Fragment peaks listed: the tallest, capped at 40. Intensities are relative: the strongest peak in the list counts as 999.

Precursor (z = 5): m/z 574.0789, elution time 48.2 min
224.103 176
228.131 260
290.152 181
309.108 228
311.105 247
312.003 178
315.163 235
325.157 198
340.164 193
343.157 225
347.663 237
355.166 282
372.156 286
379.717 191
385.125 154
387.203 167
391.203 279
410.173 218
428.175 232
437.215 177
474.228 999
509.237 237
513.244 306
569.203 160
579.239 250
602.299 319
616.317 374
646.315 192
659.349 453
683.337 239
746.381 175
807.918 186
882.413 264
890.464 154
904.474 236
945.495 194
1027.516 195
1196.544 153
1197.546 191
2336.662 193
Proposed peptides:
* GEQGPAGPP(+15.99)GFQGLP(+15.99)GPSGTTGEVGKP(+15.99)GER (confidence 30%)
Neutral mass: 2865.358 Da
Fragment matches:
474.228: y4
659.349: y6
616.317: int(P(+15.99)GFQGL)
602.299: y12++
372.156: b4
355.166: int(P(+15.99)GPS)
1027.516: y10-H2O
379.717: y7++
1197.546: b13 iso1
1196.544: b13

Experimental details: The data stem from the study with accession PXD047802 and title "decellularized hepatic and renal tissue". organism=Mus musculus. Proteins were digested with trypsin. Instrument | impact II.